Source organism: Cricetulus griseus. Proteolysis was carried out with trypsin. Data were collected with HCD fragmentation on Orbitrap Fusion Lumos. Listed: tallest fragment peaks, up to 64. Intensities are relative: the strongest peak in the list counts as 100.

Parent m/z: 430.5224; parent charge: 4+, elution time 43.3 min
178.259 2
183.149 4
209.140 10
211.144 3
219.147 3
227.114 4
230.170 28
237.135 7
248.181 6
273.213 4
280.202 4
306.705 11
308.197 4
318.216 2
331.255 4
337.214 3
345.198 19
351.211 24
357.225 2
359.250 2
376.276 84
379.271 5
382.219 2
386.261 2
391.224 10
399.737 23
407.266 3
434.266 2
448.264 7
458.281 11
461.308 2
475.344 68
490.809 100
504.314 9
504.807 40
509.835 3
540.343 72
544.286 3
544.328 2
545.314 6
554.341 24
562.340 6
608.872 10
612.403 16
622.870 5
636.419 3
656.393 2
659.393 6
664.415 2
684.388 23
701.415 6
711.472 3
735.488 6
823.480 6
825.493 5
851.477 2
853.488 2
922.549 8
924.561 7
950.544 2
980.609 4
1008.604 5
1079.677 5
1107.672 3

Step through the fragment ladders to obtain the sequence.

Taking the precursor at m/z 430.5224 with its charge of 4+, we get a neutral mass of 1718.060 Da.

y series from the C-terminal end, starting value H2O + H+ (19.018):
y1 376.276: +357.258 = K(+229.16)
y2 475.344: +99.068 = V
y3 612.403: +137.059 = H
y4 711.472: +99.069 = V
End of the y ladder to MH+: 1007.60 = an unassigned stretch

b series (read from the N-terminus; start 1.007, a proton):
b1 345.198: +344.191 = D with the terminal +229.16
b2 458.281: +113.083 = L/I
b3 545.314: +87.033 = S
b4 701.415: +156.101 = R
b ion 1008.604: +307.189 = an unassigned stretch
b ion 1107.672: +99.068 = V
What is left from the last b ion to MH+ less water: 593.39 = an unassigned stretch

Partial sequence: [TMT6plex]-DLSR{307.189}VHVK[TMT6plex]. Each L may be isoleucine.

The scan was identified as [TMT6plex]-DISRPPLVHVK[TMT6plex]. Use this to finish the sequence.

307.189 = PPL (calculated 307.190)
Peptide mass: 1718.061 Da (calculated).

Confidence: almost certain
Peak assignments: 376.276 -> y1, 475.344 -> y2, 612.403 -> y3, 306.705 -> y3++, 711.472 -> y4, 461.308 -> y6++, 509.835 -> y7++, 345.198 -> b1, 458.281 -> b2, 545.314 -> b3, 701.415 -> b4, 351.211 -> b4++, 399.737 -> b5++, 448.264 -> b6++, 1008.604 -> b7, 504.807 -> b7++, 1107.672 -> b8, 554.341 -> b8++, 622.870 -> b9++, 359.250 -> y1-NH3, 684.388 -> b4-NH3, 391.224 -> b5-NH3++, 980.609 -> a7, 1079.677 -> a8, 183.149 -> internal PL-CO, 209.140 -> internal VH-CO, 211.144 -> internal PL, 237.135 -> internal VH, 308.197 -> internal PPL, 357.225 -> internal ISR, 407.266 -> internal PPLV, 544.328 -> internal PPLVH, 230.170 -> intact tag